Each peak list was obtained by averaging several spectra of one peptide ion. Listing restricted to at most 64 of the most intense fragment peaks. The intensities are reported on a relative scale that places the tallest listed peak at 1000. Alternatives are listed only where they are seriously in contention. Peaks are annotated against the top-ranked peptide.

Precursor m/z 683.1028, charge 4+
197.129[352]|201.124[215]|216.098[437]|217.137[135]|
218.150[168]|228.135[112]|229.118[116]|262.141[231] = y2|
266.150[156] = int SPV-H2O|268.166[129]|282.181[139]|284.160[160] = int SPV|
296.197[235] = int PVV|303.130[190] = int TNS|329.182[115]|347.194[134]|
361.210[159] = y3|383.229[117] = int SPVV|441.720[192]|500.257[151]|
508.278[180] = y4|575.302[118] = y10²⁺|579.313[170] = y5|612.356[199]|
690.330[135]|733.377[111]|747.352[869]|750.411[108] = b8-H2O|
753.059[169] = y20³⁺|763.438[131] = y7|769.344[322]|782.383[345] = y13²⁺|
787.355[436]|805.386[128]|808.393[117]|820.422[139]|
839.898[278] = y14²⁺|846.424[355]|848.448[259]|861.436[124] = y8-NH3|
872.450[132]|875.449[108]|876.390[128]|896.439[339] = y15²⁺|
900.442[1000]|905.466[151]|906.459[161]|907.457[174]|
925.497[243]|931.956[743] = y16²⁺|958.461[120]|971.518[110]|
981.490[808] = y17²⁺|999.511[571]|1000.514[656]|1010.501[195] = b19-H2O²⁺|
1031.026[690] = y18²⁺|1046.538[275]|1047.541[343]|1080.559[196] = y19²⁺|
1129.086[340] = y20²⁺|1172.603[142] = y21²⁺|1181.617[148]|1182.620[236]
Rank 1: AVTNSPVVVALDYHNRDDALAFVDK
How sure: high
PTMs: none
Elemental formula: C121H189N33O39
Monoisotopic mass: 2728.3820 Da
Matched intensity: 39%
Organism: Escherichia coli
Order taken from the database: A1-N4, Y13-N15, R16-D18, A19-L20, D24-K25

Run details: Organism of origin: Escherichia coli. Fragmentation mode: HCD.